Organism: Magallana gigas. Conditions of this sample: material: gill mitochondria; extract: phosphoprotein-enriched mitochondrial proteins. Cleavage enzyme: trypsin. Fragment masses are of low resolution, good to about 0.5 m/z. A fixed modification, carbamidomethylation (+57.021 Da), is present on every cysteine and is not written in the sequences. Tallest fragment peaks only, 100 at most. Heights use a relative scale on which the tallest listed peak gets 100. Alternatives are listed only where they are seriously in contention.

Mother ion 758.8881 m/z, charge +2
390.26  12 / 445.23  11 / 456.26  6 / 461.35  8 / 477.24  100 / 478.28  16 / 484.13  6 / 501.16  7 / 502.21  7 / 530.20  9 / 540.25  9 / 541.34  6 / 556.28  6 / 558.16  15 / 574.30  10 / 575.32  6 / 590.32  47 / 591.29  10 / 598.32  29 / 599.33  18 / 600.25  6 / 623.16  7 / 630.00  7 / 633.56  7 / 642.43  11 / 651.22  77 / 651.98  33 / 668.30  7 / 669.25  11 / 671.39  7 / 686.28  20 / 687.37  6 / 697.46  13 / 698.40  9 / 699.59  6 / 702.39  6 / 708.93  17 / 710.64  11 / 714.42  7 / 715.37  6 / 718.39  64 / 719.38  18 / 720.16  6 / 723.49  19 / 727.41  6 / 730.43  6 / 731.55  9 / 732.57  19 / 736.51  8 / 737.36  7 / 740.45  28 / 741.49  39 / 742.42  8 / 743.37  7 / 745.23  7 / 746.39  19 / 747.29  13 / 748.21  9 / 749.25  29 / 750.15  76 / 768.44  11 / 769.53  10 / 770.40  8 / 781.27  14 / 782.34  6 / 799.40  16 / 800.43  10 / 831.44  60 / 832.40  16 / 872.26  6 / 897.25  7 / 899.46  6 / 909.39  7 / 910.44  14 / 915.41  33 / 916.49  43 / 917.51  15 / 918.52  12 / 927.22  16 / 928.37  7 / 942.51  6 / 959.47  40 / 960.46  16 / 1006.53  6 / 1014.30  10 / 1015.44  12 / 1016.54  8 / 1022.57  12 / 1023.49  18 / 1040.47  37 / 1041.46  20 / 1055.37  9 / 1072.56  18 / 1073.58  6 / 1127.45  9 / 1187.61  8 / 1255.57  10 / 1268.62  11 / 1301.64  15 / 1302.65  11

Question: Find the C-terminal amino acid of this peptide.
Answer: Arginine (R).

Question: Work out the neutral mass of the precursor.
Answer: 1515.762 Da, from (m/z − 1.00728) × 2.

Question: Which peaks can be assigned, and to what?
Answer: y3 = 390.26; b4 = 445.23; y4 = 477.24; y4 iso1 = 478.28; a5 = 530.20; b5-H2O = 540.25; b5 = 558.16; y5 = 590.32; y5 iso1 = 591.29; y11^2 = 651.22; b6-H2O = 668.30; b6-NH3 = 669.25; b6 = 686.28; b6 iso1 = 687.37; y6 = 718.39; y6 iso1 = 719.38; precursor-H2O^2 = 750.15; b7-H2O = 781.27; b7 = 799.40; b7 iso1 = 800.43; y7 = 831.44; y7 iso1 = 832.40; a8 = 899.46; b8-H2O = 909.39; b8-NH3 = 910.44; y8-NH3 = 942.51; y8 = 959.47; y8 iso1 = 960.46; b9-H2O = 1022.57; b9-NH3 = 1023.49; b9 = 1040.47; b9 iso1 = 1041.46; y9 = 1072.56; y9 iso1 = 1073.58; b10 = 1127.45; y10 = 1187.61; b11 = 1255.57; y11 = 1301.64; y11 iso1 = 1302.65

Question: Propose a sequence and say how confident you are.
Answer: SQNDLQLQISQSR (prob. 99%)

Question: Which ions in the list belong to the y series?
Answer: y3, y4, y5, y6, y7, y8, y9, y10 and y11.

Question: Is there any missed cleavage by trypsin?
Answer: No.